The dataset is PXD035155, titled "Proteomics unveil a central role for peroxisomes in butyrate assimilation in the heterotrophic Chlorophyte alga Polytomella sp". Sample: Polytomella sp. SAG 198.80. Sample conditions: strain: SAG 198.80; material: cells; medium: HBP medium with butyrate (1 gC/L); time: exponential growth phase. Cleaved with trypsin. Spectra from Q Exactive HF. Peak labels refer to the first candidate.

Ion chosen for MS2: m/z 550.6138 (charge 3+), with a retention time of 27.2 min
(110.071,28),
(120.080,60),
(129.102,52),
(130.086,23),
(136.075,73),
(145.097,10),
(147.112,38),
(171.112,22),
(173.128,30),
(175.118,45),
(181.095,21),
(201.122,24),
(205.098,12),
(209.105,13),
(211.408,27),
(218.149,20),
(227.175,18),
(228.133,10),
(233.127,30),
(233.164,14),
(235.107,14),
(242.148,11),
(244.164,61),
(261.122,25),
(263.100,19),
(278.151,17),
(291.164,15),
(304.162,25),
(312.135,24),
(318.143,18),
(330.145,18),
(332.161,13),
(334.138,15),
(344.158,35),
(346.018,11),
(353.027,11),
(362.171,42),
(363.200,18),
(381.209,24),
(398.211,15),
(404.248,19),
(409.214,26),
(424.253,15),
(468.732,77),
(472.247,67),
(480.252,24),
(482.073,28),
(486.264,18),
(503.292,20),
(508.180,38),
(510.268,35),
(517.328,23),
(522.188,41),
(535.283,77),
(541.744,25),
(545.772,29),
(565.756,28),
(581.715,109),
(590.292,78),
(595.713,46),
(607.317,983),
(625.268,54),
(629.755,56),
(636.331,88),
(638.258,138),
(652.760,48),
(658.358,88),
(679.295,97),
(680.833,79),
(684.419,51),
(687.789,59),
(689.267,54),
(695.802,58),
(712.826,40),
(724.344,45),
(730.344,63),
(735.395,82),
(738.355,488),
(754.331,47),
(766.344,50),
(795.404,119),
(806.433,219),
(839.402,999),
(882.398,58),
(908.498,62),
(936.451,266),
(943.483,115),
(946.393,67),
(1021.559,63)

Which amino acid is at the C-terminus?
K (lysine).

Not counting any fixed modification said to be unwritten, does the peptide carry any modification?
Yes, it is modified: oxidation on M6.

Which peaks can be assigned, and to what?
y1 (147.112); y2 (218.149); y3 (381.209); y5 (535.283); y6 (636.331); y7 (735.395); y8 (806.433); y9 (943.483); y9++ (472.247); y10++ (545.772); b2 (227.175); y1-H2O (129.102); y1-NH3 (130.086); y2-NH3 (201.122); y3-H2O (363.200); immonium H (110.071); immonium F (120.080); immonium Y (136.075)

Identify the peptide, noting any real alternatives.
{"LIFDAM(ox)HAVTGPYAK": "secure"}
Likely also present: YPTMPFSTR, 2+, precursor 550.26. Ions: y1 (175.118); b2 (261.122); b3 (362.171); y5 (607.317); y6 (738.355); y7 (839.402); y8 (936.451)